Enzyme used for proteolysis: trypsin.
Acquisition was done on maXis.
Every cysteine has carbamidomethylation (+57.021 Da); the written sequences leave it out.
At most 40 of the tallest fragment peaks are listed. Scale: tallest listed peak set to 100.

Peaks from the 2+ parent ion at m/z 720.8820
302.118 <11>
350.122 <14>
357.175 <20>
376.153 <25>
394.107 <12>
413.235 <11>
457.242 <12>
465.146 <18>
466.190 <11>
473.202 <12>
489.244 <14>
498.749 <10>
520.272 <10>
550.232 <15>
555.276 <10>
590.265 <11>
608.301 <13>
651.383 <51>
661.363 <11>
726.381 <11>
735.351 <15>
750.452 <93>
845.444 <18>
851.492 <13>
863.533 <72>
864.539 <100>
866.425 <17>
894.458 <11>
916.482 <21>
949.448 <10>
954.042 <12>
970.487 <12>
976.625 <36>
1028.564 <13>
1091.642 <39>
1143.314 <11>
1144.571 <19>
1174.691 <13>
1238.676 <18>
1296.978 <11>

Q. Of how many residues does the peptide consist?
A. A total of 12 residues.

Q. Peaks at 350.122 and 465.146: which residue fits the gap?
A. The gap amounts to 115.024; the matching residue is aspartate (D) at residue mass 115.027.

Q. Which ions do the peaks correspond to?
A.
m/z 651.383: y5
m/z 750.452: y6 +V
m/z 863.533: y7 +L
m/z 976.625: y8 +I
m/z 1091.642: y9 +D
m/z 1238.676: y10 +M(+15.99)
m/z 350.122: b3 +AMM(+15.99)
m/z 465.146: b4 +D
m/z 726.381: b7-CH4SO
m/z 376.153: int M(+15.99)DI
m/z 394.107: int MM(+15.99)D

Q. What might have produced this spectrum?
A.
  AMM(+15.99)DILVSLIYR - 95%